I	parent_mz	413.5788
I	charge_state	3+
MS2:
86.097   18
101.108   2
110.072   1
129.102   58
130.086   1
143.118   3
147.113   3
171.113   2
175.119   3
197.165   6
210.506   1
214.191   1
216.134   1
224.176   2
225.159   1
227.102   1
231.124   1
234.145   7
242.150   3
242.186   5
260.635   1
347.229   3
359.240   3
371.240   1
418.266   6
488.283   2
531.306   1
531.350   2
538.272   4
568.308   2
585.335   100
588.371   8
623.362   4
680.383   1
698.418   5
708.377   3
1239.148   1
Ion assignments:
y1 +K: 147.11
y2 +S: 234.15
y3 +I: 347.23
y4 +A: 418.27
y5 +L: 531.35
y6 +G: 588.37
b6: 538.27
b8 +LG: 708.38
y1-H2O: 129.10
y1-NH3: 130.09
y2-H2O: 216.13
b6-H2O++: 260.64
a1: 101.11
a8: 680.38
GLA internal: 242.15
L/I immonium: 86.10
H immonium: 110.07
Candidate sequences:
  KHGGTGLGLAISK 99%
PTMs: none
Backbone bonds with an ion: 7 of 12
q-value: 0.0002

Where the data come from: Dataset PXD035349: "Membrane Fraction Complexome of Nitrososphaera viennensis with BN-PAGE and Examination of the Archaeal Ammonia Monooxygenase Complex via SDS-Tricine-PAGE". The origin of the sample is Nitrososphaera viennensis EN76. Conditions of this sample: strain: EN76; material: membrane fraction; medium: freshwater medium with ammonium chloride and pyruvate; setting: continuous bioreactor culture; extract: n-dodecyl-beta-D-maltoside solubilised membrane proteins, gel bands. Digest: trypsin. Acquisition was done on Q Exactive HF. Peaks come from MaxQuant's processed lists, in which most multiply charged fragments are given as 1+.